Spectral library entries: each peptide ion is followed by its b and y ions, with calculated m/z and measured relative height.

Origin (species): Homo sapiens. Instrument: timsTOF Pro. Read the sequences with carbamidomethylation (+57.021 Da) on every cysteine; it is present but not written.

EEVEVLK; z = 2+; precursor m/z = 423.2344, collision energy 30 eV
259.092 = 32 <b2>,
260.197 = 39 <y2>,
359.265 = 30 <y3>,
488.308 = 100 <y4>,
587.376 = 64 <y5>,
716.419 = 23 <y6>

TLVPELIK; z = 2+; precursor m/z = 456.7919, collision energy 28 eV
215.139 = 49 <b2>,
260.197 = 25 <y2>,
373.281 = 13 <y3>,
502.324 = 32 <y4>,
599.376 = 100 <y5>,
698.445 = 97 <y6>,
811.529 = 35 <y7>

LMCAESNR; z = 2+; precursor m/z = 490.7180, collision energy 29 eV
289.162 = 69 <y2>,
376.194 = 58 <y3>,
476.200 = 49 <b4>,
505.237 = 56 <y4>,
576.274 = 50 <y5>,
736.304 = 100 <y6>,
867.345 = 62 <y7>